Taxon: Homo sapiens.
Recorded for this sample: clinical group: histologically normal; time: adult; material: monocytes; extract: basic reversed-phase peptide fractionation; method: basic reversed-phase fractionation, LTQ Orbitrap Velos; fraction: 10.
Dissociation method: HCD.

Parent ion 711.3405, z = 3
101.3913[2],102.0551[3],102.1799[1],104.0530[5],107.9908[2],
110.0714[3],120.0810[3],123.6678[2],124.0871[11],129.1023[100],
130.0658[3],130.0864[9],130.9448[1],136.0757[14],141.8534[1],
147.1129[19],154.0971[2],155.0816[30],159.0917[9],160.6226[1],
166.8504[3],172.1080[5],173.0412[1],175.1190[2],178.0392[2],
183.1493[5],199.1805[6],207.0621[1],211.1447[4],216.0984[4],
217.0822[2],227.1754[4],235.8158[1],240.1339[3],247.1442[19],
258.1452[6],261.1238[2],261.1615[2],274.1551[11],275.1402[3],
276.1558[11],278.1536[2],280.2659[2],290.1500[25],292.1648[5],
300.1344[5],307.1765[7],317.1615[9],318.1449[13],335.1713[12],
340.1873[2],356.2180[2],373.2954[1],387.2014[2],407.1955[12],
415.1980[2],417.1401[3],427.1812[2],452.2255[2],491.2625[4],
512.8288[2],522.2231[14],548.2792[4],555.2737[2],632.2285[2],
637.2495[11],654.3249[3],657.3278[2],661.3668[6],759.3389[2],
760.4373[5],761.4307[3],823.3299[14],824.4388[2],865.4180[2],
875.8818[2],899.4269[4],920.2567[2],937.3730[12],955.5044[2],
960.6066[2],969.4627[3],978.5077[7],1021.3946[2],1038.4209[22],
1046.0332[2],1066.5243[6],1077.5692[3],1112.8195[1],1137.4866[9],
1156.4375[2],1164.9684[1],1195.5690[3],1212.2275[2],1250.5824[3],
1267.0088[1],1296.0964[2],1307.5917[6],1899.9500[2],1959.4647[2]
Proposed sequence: [+43.0058]-KYPIEHGIITNWDDMEK
Estimated confidence: very strong
Formula: C95H142N24O30S | Mass error: -2.2 ppm | Intensity explained: 55% | Neutral mass: 2131.000 Da
Interpreted peaks: y1+ (147.1129) | y2+ (276.1558) | y3+ (407.1955) | y4+ (522.2231) | y5+ (637.2495) | y6+ (823.3299) | y7+ (937.3730) | y8+ (1038.4209) | y15++ (899.4269) | b1+ (172.1080) | b2+ (335.1713) | b8++ (491.2625) | y1-H2O+ (129.1023) | y1-NH3+ (130.0864) | y2-H2O+ (258.1452) | y2-NH3++ (130.0658) | y8-NH3+ (1021.3946) | b2-H2O+ (317.1615) | b2-NH3+ (318.1449) | b3-NH3+ (415.1980) | b5-NH3+ (657.3278) | b9-NH3+ (1077.5692) | a2+ (307.1765) | PIE internal (340.1873) | WDD internal (417.1401) | imm E (102.0551) | imm M (104.0530) | imm H (110.0714) | imm Y (136.0757) | imm W (159.0917)